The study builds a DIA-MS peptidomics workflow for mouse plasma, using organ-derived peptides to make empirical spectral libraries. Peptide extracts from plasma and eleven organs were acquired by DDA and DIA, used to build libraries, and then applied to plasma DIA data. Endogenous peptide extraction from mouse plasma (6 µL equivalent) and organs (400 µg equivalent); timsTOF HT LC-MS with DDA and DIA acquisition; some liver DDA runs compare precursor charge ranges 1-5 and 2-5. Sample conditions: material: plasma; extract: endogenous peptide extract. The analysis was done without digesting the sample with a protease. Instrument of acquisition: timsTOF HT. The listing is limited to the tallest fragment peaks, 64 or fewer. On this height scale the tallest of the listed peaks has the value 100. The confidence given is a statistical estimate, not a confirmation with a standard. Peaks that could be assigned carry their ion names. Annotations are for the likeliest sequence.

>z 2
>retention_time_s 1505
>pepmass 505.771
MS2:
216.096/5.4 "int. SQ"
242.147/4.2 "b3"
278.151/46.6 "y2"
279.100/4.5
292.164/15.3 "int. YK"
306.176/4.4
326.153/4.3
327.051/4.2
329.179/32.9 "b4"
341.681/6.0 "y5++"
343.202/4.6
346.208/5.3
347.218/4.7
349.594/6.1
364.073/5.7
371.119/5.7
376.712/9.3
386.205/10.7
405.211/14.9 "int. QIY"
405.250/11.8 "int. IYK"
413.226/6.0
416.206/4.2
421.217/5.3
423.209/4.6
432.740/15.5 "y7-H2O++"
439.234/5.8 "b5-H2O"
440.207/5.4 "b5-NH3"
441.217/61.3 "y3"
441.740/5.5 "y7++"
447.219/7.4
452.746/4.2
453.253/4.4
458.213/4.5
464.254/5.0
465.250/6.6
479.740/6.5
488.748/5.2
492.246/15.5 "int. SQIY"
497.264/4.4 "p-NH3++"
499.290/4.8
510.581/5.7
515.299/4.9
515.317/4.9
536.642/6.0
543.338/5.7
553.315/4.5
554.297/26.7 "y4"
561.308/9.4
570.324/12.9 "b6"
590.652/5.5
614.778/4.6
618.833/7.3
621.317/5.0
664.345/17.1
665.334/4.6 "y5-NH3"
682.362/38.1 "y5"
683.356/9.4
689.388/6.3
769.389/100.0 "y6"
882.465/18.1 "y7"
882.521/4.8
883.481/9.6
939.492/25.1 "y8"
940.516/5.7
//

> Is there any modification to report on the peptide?
No, there is none to report.

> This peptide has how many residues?
The peptide is 9 residues long.

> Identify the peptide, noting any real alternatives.
AGLSQIYKM
Reliability: confident